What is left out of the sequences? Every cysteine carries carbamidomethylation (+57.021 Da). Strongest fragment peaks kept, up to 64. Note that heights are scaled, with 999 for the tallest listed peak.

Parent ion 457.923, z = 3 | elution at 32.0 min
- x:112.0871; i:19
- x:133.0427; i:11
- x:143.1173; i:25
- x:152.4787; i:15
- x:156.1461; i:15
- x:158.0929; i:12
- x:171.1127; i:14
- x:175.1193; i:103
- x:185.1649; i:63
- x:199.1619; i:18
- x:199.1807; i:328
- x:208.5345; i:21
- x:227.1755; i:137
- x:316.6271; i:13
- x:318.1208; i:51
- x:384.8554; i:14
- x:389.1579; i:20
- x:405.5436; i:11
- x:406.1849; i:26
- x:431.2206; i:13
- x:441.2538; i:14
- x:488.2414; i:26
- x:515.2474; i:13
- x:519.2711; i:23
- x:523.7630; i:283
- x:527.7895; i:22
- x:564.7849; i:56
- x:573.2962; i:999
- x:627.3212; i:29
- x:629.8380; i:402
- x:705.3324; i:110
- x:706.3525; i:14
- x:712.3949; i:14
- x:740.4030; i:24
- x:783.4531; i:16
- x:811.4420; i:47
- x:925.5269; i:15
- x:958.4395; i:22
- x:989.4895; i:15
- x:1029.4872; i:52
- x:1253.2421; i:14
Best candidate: ILVANRGEIACR
How sure: 0.99
Lower-ranked matches: nothing close
Modified residues: only the fixed ones
Elemental formula: C57H102N20O17S
Intensity explained: 87%
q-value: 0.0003
Taxon: Homo sapiens
Neutral mass: 1370.747 Da
Order not shown by the fragments: G7-E8, A10-C11
Fragment ions: 175.1193 -> y1, 406.1849 -> y3, 519.2711 -> y4, 705.3324 -> y6, 431.2206 -> y7++, 488.2414 -> y8++, 523.7630 -> y9++, 573.2962 -> y10++, 629.8380 -> y11++, 227.1755 -> b2, 158.0929 -> y1-NH3, 318.1208 -> y2-NH3, 389.1579 -> y3-NH3, 1029.4872 -> y9-NH3, 515.2474 -> y9-NH3++, 564.7849 -> y10-NH3++, 199.1807 -> a2, 143.1173 -> internal VA-CO, 171.1127 -> internal VA, 441.2538 -> internal VANR, 112.0871 -> R-NH3 immonium, 133.0427 -> C(cam) immonium

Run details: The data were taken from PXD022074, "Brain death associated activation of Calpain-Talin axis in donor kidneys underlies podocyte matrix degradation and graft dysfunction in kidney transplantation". Sample species: Homo sapiens. Proteolysis: trypsin. Measured on Q Exactive HF.